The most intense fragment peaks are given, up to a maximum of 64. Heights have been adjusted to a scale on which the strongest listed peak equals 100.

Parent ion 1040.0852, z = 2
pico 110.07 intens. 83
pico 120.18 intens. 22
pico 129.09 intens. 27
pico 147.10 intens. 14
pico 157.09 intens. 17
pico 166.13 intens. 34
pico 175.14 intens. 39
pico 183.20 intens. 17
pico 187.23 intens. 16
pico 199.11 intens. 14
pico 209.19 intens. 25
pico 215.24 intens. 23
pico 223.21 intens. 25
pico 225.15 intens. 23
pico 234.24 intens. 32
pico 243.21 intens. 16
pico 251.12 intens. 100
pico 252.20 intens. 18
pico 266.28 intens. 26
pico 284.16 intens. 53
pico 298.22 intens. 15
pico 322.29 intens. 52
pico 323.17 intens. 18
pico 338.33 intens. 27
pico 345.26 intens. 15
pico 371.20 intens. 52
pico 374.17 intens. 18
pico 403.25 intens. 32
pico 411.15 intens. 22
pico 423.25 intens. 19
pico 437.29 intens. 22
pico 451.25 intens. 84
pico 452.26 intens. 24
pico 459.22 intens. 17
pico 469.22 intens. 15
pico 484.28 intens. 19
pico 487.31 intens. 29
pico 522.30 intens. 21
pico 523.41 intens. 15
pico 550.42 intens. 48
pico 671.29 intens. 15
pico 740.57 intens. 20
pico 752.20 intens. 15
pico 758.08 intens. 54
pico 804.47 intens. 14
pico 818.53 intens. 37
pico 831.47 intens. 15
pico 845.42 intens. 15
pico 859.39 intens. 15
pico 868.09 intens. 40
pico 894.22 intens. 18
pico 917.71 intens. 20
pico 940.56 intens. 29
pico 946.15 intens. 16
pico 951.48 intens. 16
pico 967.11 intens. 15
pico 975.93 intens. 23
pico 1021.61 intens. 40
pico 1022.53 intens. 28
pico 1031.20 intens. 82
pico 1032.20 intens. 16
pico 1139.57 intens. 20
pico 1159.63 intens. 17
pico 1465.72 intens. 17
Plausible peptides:
1. GMAGGLIAIRPPVGSAFLSHK, 0.99
Elemental formula: C94H155N27O24S; Theoretical neutral mass: 2078.1459 Da; Cleavages seen: 10 of 20; Order taken from the database: G1-M2, A3-G5, I9-R10, P11-F17
Fragment ions:
m/z 147.10: y(1)+
m/z 284.16: y(2)+
m/z 371.20: y(3)+
m/z 484.28: y(4)+
m/z 1139.57: y(11)+
m/z 740.57: y(14)++
m/z 946.15: y(19)++
m/z 374.17: b(5)+
m/z 487.31: b(6)+
m/z 671.29: b(8)+
m/z 940.56: b(10)+
m/z 967.11: b(20)++
m/z 129.09: y(1)-H2O+
m/z 266.28: y(2)-H2O+
m/z 469.22: b(6)-H2O+
m/z 459.22: a(6)+
m/z 1031.20: precursor-H2O++
m/z 110.07: imm. H
m/z 120.18: imm. F

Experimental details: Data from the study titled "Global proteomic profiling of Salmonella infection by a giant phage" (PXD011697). organism=Salmonella phage SPN3US. Sample conditions: material: cells; medium: M9CA medium with glucose. Proteins were proteolysed with trypsin. The spectra were recorded on Orbitrap Fusion Lumos. Expect fragment mass errors of up to 0.5 m/z.